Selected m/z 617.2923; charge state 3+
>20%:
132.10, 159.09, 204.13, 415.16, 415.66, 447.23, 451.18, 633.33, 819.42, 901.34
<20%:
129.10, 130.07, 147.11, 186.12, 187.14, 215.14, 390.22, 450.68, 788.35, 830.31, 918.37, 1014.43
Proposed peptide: QEHAHEDAIWSVGWGK, 90%
Intensity explained: 83%
Cleavages seen: 7 of 15
Residues whose order the peaks leave open: Q1-A8, S11-V12
Ions assigned: {"y1-18": 129.10, "y1": 147.11, "Imm-W": 159.09, "y2-18": 186.12, "y2": 204.13, "y3": 390.22, "b7-18(2+)": 415.16, "b7-17(2+)": 415.66, "y4": 447.23, "b8-18(2+)": 450.68, "y6": 633.33, "y7": 819.42, "b7-17": 830.31, "b8-17": 901.34, "b8": 918.37, "b9-17": 1014.43}

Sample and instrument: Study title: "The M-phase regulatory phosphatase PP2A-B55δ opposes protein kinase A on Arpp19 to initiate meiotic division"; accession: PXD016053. In terms of species, the sample is from Xenopus laevis. Proteins trypsin-digested overnight, desalted on ZipTip C18; nanoLC (50 cm PepMap C18, 98 min gradient) on Q Exactive Plus, full scan 70,000 resolution, HCD Top20 data-dependent MS/MS. Protein digestion was performed with trypsin. Instrument used: Q Exactive Plus.